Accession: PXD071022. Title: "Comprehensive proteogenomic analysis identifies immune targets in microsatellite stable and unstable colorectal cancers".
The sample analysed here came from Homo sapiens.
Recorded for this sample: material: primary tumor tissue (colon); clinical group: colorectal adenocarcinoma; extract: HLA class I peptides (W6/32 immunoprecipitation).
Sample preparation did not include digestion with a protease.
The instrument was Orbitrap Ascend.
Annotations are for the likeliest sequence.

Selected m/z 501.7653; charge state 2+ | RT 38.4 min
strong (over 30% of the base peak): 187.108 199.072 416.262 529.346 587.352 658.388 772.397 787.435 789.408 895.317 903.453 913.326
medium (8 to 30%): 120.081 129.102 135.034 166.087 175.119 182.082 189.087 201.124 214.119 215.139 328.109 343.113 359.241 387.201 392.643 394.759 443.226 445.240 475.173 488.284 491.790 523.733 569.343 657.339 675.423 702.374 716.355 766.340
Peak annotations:
ion	m/z
y1	175.12
b2	214.12
y3	359.24
y8-H2O++	443.23
y4	488.28
y5-H2O	569.34
y5	587.35
y6	702.37
y7	789.41
y8	903.45
Putative peptide: VNSDVEALR
Certainty: 99%
Formula: C41H71N13O16
Protein's organism: Homo sapiens